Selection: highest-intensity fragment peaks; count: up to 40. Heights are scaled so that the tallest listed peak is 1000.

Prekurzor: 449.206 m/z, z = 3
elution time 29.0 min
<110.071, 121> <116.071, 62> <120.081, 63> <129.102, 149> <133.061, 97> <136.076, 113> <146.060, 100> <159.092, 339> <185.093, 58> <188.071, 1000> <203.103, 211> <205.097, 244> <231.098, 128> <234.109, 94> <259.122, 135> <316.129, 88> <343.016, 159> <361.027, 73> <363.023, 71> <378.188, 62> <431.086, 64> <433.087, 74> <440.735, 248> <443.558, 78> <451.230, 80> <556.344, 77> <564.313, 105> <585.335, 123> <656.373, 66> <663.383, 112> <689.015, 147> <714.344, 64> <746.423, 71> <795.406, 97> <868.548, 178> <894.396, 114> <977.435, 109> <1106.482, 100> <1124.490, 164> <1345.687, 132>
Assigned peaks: y1 (205.097), b2 (231.098), y2-H2O (316.129), b10-NH3 (1124.490), a2 (203.103), imm. H (110.071), imm. W (159.092)
Top hit: TEEHSKATQEW - 0.60

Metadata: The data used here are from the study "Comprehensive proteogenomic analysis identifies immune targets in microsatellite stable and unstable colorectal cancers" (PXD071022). The sample under study is from Homo sapiens. Sample conditions: material: primary tumor tissue (colon); clinical group: colorectal signet ring cell carcinoma; extract: HLA class I peptides (W6/32 immunoprecipitation). Take into account that no protease digestion was applied to these peptides. MS used: Orbitrap Ascend.